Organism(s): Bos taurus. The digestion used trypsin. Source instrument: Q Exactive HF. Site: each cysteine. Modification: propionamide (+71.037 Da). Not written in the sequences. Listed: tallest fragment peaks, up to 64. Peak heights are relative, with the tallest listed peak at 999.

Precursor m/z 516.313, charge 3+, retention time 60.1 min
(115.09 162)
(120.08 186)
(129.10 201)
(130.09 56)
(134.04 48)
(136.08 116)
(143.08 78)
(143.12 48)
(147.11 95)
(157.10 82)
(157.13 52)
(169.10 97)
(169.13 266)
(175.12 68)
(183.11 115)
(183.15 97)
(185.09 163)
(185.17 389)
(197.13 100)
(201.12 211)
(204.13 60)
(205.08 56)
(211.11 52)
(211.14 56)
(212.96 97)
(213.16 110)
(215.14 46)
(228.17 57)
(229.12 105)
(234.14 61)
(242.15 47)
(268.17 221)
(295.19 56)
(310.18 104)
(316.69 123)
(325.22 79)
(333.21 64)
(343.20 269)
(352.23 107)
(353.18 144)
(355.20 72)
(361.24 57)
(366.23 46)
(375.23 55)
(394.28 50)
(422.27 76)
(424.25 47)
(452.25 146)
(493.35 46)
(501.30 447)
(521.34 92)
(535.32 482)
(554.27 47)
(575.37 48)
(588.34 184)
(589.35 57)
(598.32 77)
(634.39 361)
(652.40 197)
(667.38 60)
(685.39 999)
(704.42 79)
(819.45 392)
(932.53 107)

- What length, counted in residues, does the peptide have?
  It contains 15 residues.

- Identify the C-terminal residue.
  It is lysine (K).

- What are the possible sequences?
  EVVKPVPIPSPAVSK (prob. 99%)

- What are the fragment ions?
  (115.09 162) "n/a"
(120.08 186) "n/a"
(129.10 201) "y1-H2O"
(130.09 56) "y1-NH3"
(134.04 48) "n/a"
(136.08 116) "n/a"
(143.08 78) "n/a"
(143.12 48) "n/a"
(147.11 95) "y1"
(157.10 82) "internal-PS-CO"
(157.13 52) "n/a"
(169.10 97) "internal-PA"
(169.13 266) "internal-PV-CO"
(175.12 68) "n/a"
(183.11 115) "n/a"
(183.15 97) "internal-PI-CO"
(185.09 163) "internal-PS"
(185.17 389) "n/a"
(197.13 100) "internal-PV"
(201.12 211) "a2"
(204.13 60) "n/a"
(205.08 56) "n/a"
(211.11 52) "b2-H2O"
(211.14 56) "internal-PI"
(212.96 97) "n/a"
(213.16 110) "n/a"
(215.14 46) "n/a"
(228.17 57) "internal-VK"
(229.12 105) "b2"
(234.14 61) "y2"
(242.15 47) "y5-H2O^2"
(268.17 221) "b5-H2O^2"
(295.19 56) "n/a"
(310.18 104) "b3-H2O"
(316.69 123) "n/a"
(325.22 79) "internal-VKP"
(333.21 64) "y3"
(343.20 269) "y7^2"
(352.23 107) "n/a"
(353.18 144) "internal-PSPA"
(355.20 72) "internal-SPAV"
(361.24 57) "n/a"
(366.23 46) "b7-H2O^2"
(375.23 55) "b7^2"
(394.28 50) "n/a"
(422.27 76) "internal-KPVP"
(424.25 47) "n/a"
(452.25 146) "internal-PSPAV"
(493.35 46) "n/a"
(501.30 447) "y5"
(521.34 92) "n/a"
(535.32 482) "b5-H2O"
(554.27 47) "n/a"
(575.37 48) "n/a"
(588.34 184) "y6"
(589.35 57) "n/a"
(598.32 77) "n/a"
(634.39 361) "b6-H2O"
(652.40 197) "b6"
(667.38 60) "y7-H2O"
(685.39 999) "y7"
(704.42 79) "n/a"
(819.45 392) "n/a"
(932.53 107) "n/a"
Likely co-fragmented peptide: VLDELTLTK (2+), giving b2 213.16, y5 575.37, y6 704.42, y7 819.45, y8 932.53